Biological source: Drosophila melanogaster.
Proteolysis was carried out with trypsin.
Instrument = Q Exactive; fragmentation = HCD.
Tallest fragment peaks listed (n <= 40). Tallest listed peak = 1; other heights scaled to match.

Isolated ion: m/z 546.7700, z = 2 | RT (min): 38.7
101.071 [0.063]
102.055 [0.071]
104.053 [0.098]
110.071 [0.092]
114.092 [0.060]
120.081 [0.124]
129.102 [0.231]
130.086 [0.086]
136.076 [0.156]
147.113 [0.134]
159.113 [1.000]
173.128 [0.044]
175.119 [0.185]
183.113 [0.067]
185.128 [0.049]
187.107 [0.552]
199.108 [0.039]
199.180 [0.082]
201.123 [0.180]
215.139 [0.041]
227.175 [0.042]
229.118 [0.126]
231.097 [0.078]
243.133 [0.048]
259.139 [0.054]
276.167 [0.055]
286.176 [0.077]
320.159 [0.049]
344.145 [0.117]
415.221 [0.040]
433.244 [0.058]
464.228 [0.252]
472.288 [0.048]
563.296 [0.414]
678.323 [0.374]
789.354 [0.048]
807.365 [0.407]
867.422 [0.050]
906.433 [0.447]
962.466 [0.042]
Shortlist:
1) SVVEDVGMTR (firm, 99%)
Monoisotopic mass: 1091.5281 Da; Error: -2.4 ppm; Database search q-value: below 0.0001; Protein match: 3-hydroxy-3-methylglutaryl-coenzyme A reductase (Hmgcr, P14773); Location: 607-616; Species: Drosophila melanogaster; Observed mass: 1091.525 Da
What each peak is:
175.119 → y1 +R
276.167 → y2 +T
464.228 → y4 +GM
563.296 → y5 +V
678.323 → y6 +D
807.365 → y7 +E
906.433 → y8 +V
187.107 → b2 +SV
286.176 → b3 +V
415.221 → b4 +E
259.139 → y2-NH3
789.354 → y7-H2O
159.113 → a2
201.123 → internal-VE-CO
229.118 → internal-VE
344.145 → internal-VED
102.055 → imm. E
104.053 → imm. M